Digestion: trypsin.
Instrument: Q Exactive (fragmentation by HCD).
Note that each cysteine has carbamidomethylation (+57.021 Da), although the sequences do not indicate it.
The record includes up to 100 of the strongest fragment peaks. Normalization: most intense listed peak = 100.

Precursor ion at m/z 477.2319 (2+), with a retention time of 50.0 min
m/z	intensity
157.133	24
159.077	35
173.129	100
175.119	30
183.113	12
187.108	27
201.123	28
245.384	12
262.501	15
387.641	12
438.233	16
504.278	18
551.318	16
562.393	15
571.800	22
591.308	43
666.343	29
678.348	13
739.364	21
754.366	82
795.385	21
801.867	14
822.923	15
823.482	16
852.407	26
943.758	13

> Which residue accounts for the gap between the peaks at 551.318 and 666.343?
The spacing comes out at 115.025. That corresponds to aspartate (D), residue mass 115.027.

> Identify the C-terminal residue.
Lysine [K].

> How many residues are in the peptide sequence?
Peptide length = 9 residues.

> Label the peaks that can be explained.
159.08 [b2] | 438.23 [y4] | 551.32 [y5] | 666.34 [y6] | 795.39 [y7] | 852.41 [y8]

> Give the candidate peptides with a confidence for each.
TGEDIGSFK
Match probability: 0.99
Other possibilities: none found

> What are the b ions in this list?
b2.

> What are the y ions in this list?
y4, y5, y6, y7 and y8.

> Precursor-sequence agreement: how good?
The error is -1.0 ppm relative to the theoretical m/z of 477.2324.

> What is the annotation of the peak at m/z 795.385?
The peak at m/z 795.385 comes from y7, that is, the last 7 residues (EDIGSFK), charge 1+.